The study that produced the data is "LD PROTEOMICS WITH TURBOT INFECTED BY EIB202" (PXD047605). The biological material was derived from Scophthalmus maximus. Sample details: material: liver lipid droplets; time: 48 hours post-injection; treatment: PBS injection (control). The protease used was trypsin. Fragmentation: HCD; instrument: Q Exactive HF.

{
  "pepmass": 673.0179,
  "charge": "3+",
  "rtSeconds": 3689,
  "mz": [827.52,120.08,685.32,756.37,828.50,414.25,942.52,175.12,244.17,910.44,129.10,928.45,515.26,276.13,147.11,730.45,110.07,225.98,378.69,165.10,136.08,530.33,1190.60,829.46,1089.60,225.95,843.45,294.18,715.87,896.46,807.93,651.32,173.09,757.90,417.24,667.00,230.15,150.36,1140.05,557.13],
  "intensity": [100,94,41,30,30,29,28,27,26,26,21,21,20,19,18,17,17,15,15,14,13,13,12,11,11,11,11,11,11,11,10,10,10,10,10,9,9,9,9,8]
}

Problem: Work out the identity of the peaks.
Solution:
y1 +R: 175.12
y3 +LE: 417.24
y4 +L: 530.33
y6 +SL: 730.45
y7^2 +P: 414.25
y8 +D: 942.52
y9 +F: 1089.60
b6: 685.32
b7 +A: 756.37
b7^2: 378.69
b9 +AT: 928.45
y13-NH3^2: 715.87
b9-H2O: 910.44
Imm-F: 120.08

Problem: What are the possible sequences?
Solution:
1) RNEGIDAATFDPSLLLER, 0.99